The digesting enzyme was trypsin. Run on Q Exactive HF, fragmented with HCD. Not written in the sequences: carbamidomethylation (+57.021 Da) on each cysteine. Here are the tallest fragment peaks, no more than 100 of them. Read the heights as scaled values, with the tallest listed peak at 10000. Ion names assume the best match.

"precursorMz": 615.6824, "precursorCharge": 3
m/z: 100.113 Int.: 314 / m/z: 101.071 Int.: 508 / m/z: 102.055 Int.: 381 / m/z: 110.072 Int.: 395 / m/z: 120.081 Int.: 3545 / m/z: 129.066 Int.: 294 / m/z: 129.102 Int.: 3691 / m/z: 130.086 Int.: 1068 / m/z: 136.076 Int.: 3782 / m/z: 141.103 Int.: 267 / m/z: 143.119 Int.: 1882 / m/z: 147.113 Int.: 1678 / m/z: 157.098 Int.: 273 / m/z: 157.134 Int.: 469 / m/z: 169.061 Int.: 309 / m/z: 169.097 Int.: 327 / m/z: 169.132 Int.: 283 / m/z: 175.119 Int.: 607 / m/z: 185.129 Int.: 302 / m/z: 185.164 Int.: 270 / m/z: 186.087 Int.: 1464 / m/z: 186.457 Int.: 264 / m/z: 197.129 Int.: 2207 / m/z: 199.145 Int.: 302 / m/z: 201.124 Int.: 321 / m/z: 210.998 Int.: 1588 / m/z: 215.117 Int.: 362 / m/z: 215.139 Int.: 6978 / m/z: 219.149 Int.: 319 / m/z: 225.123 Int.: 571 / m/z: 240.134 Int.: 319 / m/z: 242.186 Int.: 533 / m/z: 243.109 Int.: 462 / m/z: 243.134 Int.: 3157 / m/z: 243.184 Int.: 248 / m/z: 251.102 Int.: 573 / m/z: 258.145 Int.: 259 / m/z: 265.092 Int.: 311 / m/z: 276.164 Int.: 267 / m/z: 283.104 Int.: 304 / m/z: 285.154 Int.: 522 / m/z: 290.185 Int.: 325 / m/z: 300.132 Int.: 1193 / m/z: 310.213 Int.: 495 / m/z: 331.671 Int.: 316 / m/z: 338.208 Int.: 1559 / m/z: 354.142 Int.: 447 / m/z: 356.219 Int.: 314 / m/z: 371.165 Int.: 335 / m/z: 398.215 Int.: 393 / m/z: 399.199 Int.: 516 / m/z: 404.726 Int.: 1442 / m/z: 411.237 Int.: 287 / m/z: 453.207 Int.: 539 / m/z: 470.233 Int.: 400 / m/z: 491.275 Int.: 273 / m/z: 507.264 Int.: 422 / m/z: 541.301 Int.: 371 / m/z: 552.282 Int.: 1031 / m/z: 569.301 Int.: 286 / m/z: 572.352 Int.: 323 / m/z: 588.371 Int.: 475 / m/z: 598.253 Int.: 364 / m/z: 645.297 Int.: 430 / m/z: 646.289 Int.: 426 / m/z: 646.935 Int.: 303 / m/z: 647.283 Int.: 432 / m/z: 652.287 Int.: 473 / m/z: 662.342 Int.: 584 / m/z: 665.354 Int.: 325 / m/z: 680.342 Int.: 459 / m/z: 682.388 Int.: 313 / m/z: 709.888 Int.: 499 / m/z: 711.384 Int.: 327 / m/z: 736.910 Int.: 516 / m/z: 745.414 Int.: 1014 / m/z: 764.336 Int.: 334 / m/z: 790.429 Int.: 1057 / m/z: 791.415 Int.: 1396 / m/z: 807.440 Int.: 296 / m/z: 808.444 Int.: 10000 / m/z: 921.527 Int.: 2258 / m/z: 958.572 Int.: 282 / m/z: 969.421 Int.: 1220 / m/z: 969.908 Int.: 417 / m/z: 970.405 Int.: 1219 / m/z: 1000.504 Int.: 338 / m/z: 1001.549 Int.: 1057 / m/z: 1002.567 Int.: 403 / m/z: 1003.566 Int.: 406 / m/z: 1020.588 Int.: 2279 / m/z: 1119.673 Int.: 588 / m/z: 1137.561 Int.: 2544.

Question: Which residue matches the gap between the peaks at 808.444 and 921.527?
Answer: The gap comes to 113.083. The residue that fits is leucine or isoleucine (L/I), residue mass 113.084.

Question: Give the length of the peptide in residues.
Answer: 17 residues in total.

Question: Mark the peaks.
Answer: 147.113: y1, 398.215: y3, 711.384: y6, 808.444: y7, 404.726: y7 2+, 921.527: y8, 1020.588: y9, 1119.673: y10, 709.888: y13 2+, 745.414: y14 2+, 243.134: b2, 356.219: b3, 541.301: b5, 129.102: y1-H2O, 130.086: y1-NH3, 791.415: y7-NH3, 1003.566: y9-NH3, 736.910: y14-NH3 2+, 225.123: b2-H2O, 338.208: b3-H2O, 807.440: b8-H2O, 102.055: a1, 215.139: a2, 141.103: int. PA-CO, 157.134: int. IA-CO, 169.097: int. PA, 185.129: int. IA, 186.087: int. AN, 199.145: int. VV, 243.109: int. ANG, 285.154: int. GQV, 300.132: int. NGQ, 310.213: int. VIP, 371.165: int. ANGQ, 399.199: int. NGQV, 411.237: int. PANK, 101.071: imm. Q, 110.072: imm. H

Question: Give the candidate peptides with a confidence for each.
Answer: ELIANGQVVIPANKNHK - very high, 99%

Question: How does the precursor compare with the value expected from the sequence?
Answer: m/z (calc) = 615.6829; error = -0.8 ppm.

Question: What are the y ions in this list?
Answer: y1, y3, y6, y7, y8, y9, y10, y13 and y14.